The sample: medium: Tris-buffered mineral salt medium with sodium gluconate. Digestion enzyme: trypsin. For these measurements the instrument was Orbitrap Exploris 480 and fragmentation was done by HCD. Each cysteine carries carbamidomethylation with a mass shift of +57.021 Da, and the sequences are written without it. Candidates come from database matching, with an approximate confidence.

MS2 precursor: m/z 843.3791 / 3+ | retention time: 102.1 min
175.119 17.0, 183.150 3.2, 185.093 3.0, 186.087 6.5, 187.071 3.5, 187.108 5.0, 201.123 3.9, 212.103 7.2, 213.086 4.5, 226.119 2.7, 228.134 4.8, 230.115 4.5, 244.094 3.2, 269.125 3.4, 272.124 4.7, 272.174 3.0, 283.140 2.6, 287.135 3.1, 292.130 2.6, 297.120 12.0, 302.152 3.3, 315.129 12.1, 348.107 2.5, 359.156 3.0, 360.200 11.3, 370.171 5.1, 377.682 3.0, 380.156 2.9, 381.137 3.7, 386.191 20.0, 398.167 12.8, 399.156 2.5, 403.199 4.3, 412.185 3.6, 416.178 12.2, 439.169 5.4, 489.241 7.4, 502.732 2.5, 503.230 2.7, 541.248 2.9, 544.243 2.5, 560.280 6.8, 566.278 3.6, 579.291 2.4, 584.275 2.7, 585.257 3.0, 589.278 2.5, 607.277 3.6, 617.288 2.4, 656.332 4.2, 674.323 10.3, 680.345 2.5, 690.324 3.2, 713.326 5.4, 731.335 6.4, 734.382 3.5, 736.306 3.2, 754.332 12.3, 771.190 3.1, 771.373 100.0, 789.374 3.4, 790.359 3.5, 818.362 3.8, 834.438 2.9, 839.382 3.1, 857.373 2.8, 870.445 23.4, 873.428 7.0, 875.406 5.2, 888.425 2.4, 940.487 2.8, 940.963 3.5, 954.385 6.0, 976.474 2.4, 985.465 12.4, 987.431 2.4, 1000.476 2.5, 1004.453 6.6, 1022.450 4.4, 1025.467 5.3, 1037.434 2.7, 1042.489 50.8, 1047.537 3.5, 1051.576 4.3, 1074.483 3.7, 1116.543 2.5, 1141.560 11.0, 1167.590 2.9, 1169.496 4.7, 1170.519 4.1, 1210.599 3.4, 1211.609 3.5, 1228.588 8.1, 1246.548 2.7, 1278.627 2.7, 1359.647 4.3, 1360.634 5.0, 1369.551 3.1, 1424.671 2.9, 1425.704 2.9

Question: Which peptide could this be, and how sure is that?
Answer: EGQTPAFSGFM(ox)MSVGDVPNAEGQR
Match probability: 95%
Close rivals: none

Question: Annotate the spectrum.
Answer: y1 (175.119), y3 (360.200), y4 (489.241), y5 (560.280), y6 (674.323), y7 (771.373), y7^2+ (386.191), y8 (870.445), y9 (985.465), y10 (1042.489), y11 (1141.560), y12 (1228.588), y13 (1359.647), b2 (187.071), b3 (315.129), b4 (416.178), b6 (584.275), b7 (731.335), b8 (818.362), b9 (875.406), b10 (1022.450), b11 (1169.496), y7-17^2+ (377.682), y10-17 (1025.467), y12-18 (1210.599), b3-18 (297.120), b4-18 (398.167), b4-17 (399.156), b7-18 (713.326), b9-18 (857.373), b10-18 (1004.453), b13-18 (1369.551), a3 (287.135), internal GQ (186.087), internal SV (187.108), internal PN (212.103), internal QT (230.115), internal VGD (272.124), internal PNA (283.140), internal FSG (292.130), internal SVGD (359.156), internal PAFS (403.199), internal PNAE (412.185), y12-18 isotope (1211.609)

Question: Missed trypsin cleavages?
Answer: Missed sites: 0.

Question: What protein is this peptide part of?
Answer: 3-demethylubiquinone-9 3-methyltransferase (ubiG, Q1LEU4), residues 80 to 103.

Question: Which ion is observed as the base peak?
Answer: The ion y7 gives the peak at m/z 771.373; it corresponds to the last 7 residues (PNAEGQR), charge 1+.